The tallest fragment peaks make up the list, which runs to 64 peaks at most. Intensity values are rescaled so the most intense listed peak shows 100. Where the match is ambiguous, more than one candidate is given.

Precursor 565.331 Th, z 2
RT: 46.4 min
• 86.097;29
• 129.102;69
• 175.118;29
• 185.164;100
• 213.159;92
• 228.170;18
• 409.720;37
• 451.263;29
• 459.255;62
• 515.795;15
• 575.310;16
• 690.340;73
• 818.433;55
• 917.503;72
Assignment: VIVKDEAVTR
Estimated confidence: very strong, 99%
Modified residues: none
Calculated mass: 1128.6503 Da
Intensity explained: 86%
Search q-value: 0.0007
Matched peaks:
• 86.097;29 Imm-L/I
• 129.102;69 unknown
• 175.118;29 y1
• 185.164;100 a2
• 213.159;92 b2
• 228.170;18 int. VK
• 409.720;37 y7++
• 451.263;29 unknown
• 459.255;62 y8++
• 515.795;15 y9++
• 575.310;16 y5
• 690.340;73 y6
• 818.433;55 y7
• 917.503;72 y8

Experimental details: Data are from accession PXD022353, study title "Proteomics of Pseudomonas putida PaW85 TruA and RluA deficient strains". Sampled organism(s): Pseudomonas putida KT2440. Sample details: strain: PaW85 (KT2440 isogenic); material: whole cells; genotype: rluA deletion; medium: M9 glucose + casamino acids; time: mid-log phase. enzyme=trypsin. Instrument used: LTQ Orbitrap XL.